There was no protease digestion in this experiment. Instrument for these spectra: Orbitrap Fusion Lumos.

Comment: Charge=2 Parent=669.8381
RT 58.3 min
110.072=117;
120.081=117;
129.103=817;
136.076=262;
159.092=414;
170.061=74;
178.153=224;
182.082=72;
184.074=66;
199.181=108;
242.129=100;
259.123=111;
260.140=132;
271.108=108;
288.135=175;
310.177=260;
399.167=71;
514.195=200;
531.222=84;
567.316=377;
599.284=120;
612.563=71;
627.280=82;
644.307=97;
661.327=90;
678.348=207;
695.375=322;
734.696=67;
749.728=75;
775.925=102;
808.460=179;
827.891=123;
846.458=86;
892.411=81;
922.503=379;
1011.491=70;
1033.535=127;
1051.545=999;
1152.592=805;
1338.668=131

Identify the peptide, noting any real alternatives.
1) WTENIQGSIKY (confidence 0.99)

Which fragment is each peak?
1051.545 [y9], 1152.592 [y10], 159.092 [imm(W)], 922.503 [y8], 567.316 [y5], 695.375 [y6], 136.076 [imm(Y)], 310.177 [y2], 678.348 [y6-17], 514.195 [b4-17], 808.460 [y7], 288.135 [b2], 260.140 [a2], 1338.668 [parent], 1033.535 [y9-18], 644.307 [b5], 661.327 [parent-17^2+], 531.222 [b4], 627.280 [b5-17], 182.082 [y1], 399.167 [b3-18], 1011.491 [b9-18]

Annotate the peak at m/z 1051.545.
The signal at m/z 1051.545 corresponds to y9, namely the last 9 residues (ENIQGSIKY), charge 1+.

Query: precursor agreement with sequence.
Referenced to the computed m/z of 669.8381, the error is +0.1 ppm.

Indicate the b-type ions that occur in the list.
b2, b4 and b5.